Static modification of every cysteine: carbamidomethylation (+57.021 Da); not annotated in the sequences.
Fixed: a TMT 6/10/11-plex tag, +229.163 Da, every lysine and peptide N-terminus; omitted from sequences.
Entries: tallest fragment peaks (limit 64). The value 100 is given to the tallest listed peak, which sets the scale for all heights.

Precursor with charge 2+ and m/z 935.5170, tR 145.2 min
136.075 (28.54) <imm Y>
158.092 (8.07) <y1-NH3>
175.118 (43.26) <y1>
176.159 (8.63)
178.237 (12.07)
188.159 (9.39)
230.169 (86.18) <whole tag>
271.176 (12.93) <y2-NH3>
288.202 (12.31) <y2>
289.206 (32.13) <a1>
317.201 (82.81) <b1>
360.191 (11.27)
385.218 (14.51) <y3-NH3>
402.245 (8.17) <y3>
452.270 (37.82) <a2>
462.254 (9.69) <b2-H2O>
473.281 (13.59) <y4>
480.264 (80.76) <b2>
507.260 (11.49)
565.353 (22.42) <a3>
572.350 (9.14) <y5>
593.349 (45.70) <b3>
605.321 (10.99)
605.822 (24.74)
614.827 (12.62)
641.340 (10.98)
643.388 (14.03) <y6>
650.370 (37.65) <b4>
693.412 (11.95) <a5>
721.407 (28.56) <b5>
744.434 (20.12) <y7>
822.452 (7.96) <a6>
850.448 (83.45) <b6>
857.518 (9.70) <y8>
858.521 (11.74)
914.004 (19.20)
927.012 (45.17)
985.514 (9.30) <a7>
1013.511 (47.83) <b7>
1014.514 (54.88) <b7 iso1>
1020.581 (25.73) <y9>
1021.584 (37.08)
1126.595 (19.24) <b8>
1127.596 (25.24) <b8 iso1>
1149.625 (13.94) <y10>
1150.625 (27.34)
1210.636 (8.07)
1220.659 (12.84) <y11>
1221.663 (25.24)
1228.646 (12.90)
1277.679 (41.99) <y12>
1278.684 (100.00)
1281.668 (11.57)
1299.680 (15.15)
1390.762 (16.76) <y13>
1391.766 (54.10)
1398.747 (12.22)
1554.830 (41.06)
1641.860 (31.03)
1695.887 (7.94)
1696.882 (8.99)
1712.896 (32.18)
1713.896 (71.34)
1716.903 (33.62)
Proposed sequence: SYLGAEYITAVANLR, 99%
Modifications: only the fixed ones
Molecular formula: C82[13C]4H137N20[15N]O25
Calculated mass: 1869.0199 Da
Bonds covered: 14 of 14
Source protein: Serotransferrin (TF, A0ABI7XZV6)
Protein's organism: Felis catus
Neutral mass: 1869.019 Da
Residues the ladder does not order: none

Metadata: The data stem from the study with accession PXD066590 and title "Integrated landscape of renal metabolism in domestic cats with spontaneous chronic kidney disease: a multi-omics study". The analysed material came from Felis catus. Sample details: material: kidney cortex. The sample was digested using trypsin. The instrument used was Orbitrap Fusion Lumos.